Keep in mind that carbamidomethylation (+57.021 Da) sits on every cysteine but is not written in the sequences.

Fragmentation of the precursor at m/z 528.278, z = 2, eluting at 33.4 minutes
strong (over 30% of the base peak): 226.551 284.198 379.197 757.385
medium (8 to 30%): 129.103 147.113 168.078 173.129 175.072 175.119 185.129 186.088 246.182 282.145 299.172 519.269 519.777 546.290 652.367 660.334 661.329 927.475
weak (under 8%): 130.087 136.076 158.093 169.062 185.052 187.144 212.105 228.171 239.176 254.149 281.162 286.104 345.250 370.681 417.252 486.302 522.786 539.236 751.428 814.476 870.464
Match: QGLPNELER (confidence 99%)
Modified residues: none | Chemical formula: C44H74N14O16 | Theoretical neutral mass: 1054.5407 Da | From protein: Enhancer of mRNA-decapping protein 4 WD40 repeat region domain-containing protein (FOMPIDRAFT_1026825, S8ESN7) | Residues the ladder does not order: Q1-G2, L7-E8
Marked peaks: 158.09 -> a_2; 168.08 -> b_2-H2O; 169.06 -> b_2-NH3; 175.12 -> y_1; 186.09 -> b_2; 212.11 -> int(PN); 281.16 -> b_3-H2O; 282.15 -> b_3-NH3; 299.17 -> b_3; 370.68 -> y_6-NH3^2+; 379.20 -> y_6^2+; 417.25 -> y_3; 519.27 -> precursor-H2O^2+; 546.29 -> y_4; 660.33 -> y_5; 757.39 -> y_6; 870.46 -> y_7

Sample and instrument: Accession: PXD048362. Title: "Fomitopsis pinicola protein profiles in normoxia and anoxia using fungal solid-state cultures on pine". The biological source of the sample is Fomitopsis pinicola. Enzymatic digestion was performed using trypsin. The measurements were made on Orbitrap Exploris 480.